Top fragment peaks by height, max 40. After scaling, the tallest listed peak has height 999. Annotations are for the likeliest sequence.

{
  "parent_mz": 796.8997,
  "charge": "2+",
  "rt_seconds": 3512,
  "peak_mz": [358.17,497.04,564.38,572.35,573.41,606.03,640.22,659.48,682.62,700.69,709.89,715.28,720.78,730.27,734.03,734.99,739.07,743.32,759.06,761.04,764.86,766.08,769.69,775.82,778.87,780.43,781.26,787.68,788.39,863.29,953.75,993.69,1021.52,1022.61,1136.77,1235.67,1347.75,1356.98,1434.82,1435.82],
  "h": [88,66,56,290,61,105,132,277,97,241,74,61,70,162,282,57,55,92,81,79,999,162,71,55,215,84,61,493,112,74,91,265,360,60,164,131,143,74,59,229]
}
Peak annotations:
mz,ion
863.29,y7
1021.52,y9
1136.77,y10
1235.67,y11
572.35,b3
659.48,b4
730.27,b5
1347.75,b10
358.17,b1 or y3-NH3
787.68,precursor-H2O++
573.41,b3 iso1
1022.61,y9 iso1
Sequence: (tmt)-QVDSAC(cam)QSLEAR
Est. probability: 0.99
Not ruled out: none close
Modified residues: a TMT 6/10/11-plex tag on the N-terminus and carbamidomethylation on C6; Explained intensity: 36%; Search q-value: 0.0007; Taxon: Paratrimastix pyriformis; Neutral mass: 1591.785 Da

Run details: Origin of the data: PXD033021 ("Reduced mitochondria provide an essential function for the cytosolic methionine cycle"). The material is from Paratrimastix pyriformis. The sample: material: cells; tmt channels: differential centrifugation subcellular fractions (LOPIT). Enzyme used for proteolysis: trypsin. The spectra come from Orbitrap Fusion, and fragmentation was by CID. Fragment m/z values are accurate only to about 0.5.